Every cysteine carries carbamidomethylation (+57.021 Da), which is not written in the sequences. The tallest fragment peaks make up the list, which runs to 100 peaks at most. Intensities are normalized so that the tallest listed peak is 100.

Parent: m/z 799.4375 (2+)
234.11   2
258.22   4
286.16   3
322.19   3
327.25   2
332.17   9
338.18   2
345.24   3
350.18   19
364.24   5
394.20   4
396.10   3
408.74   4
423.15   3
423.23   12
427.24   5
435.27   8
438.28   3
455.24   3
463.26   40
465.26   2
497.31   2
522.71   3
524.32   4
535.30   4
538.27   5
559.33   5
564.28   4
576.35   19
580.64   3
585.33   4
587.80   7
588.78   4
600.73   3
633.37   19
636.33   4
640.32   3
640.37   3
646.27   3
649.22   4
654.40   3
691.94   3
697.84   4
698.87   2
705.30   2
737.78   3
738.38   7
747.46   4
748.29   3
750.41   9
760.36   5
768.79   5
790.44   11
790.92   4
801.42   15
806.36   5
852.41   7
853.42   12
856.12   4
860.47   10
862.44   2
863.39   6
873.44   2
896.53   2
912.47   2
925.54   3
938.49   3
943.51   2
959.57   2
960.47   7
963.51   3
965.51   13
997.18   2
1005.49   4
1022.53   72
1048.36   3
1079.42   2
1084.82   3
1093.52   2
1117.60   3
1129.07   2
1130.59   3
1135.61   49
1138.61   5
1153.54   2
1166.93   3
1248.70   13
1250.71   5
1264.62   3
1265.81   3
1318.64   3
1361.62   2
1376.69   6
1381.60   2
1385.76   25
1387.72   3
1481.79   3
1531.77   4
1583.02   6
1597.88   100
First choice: (+26)-VSHLLGINVTDFTR
Reliability: 0.85
Not ruled out: something unlisted 0.15
Error: -1.2 ppm; Explained intensity: 60%; Bond coverage: 10 of 13; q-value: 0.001; From protein: Myosin-9 (MYH9, P35579); Measured neutral mass: 1596.860 Da; Residues whose order the peaks leave open: V1-S2, F12-R14
Fragment assignments: a3 at 322.19, b3-18 at 332.17, int SHL at 338.18, b3 at 350.18, y3 at 423.23, a4 at 435.27, b4 at 463.26, y4 at 538.27, b5 at 576.35, b6 at 633.37, y6 at 738.38, precursor-18^2 at 790.44, precursor-17^2 at 790.92, y7 at 852.41, b9 at 959.57, y8 at 965.51, y9-17 at 1005.49, y9 at 1022.53, y10-18 at 1117.60, y10 at 1135.61, y11 at 1248.70, y12 at 1385.76, precursor at 1597.88

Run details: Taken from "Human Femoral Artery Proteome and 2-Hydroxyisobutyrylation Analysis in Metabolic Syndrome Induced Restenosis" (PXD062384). Source species: Homo sapiens. Proteolysis was carried out with trypsin. The measurements were made on timsTOF Pro. Multiply charged fragments may be listed at their singly charged m/z, since the data were charge-deconvoluted.